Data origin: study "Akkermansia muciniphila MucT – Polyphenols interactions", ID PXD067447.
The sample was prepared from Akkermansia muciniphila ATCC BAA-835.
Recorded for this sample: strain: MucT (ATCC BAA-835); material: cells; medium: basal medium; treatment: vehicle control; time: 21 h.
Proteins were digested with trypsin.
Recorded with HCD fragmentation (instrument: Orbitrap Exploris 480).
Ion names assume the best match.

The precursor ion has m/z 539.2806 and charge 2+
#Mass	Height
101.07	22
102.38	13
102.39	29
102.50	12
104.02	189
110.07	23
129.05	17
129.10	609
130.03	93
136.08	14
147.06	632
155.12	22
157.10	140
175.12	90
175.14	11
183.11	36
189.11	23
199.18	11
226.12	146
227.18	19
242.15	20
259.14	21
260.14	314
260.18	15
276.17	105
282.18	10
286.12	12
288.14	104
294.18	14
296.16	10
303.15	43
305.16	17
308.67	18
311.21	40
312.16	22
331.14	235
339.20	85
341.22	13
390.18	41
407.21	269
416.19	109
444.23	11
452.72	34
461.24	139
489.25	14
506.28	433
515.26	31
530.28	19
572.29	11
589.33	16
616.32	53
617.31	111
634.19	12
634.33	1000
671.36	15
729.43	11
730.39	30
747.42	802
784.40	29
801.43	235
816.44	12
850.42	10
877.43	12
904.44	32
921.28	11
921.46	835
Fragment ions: y5+ (634.33), y7+ (921.46), y6+ (747.42), a2+ (129.10), y4+ (506.28), internal C[+71.0371]L-CO (260.14), y3+ (407.21), b3+ (331.14), b2+ (157.10), y7++ (461.24), y5-NH3+ (617.31), internal C[+71.0371]LQ (416.19), y2+ (276.17), internal C[+71.0371]L (288.14), y1+ (175.12), y5-H2O+ (616.32), a3+ (303.15), y3-NH3+ (390.18), y7-NH3++ (452.72), y7-NH3+ (904.44), internal VC[+71.0371]LQ (515.26), y6-NH3+ (730.39), imm(Q) (101.07), y2-NH3+ (259.14), internal LQ (242.15), precursor-H2O++ (530.28), y5-H2O++ (308.67), y4-NH3+ (489.25), internal LQV (341.22), b5+ (572.29), b4+ (444.23)
ID: GVC[+71.0371]LQVMTR
Probability: 90%
Precursor error: -0.4 ppm | Matched intensity: 75% | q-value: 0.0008 | From protein: Small ribosomal subunit protein uS12 (rpsL, B2UMU4) | Precursor neutral mass: 1076.547 Da | Order not shown by the fragments: G1-V2